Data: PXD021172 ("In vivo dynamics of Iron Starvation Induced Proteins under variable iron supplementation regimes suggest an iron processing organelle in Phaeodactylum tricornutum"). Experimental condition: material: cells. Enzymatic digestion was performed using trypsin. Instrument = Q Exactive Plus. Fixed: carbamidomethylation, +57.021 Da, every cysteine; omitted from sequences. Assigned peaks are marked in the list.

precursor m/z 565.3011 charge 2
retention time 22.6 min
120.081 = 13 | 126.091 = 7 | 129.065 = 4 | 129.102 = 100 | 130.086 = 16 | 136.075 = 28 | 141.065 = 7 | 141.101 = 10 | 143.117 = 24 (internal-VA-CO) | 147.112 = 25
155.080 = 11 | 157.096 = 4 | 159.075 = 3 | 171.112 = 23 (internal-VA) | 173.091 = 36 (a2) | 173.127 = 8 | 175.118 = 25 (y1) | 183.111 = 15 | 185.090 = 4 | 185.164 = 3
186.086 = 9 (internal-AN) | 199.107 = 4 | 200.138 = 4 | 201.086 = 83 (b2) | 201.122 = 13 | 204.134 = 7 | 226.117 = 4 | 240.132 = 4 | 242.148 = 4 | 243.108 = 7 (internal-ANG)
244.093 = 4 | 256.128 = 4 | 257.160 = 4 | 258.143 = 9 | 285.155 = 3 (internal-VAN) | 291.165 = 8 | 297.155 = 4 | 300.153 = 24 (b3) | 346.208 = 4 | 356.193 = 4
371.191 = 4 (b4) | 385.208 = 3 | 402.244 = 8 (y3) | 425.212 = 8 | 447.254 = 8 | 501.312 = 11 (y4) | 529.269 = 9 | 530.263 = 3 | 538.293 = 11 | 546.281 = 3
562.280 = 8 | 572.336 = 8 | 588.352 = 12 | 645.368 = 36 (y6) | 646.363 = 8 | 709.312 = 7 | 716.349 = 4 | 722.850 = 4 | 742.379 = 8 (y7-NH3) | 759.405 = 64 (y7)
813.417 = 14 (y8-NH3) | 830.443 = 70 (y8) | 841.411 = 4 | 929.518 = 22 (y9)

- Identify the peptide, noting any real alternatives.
  AEVANGSVNIR
Assignment confidence: confident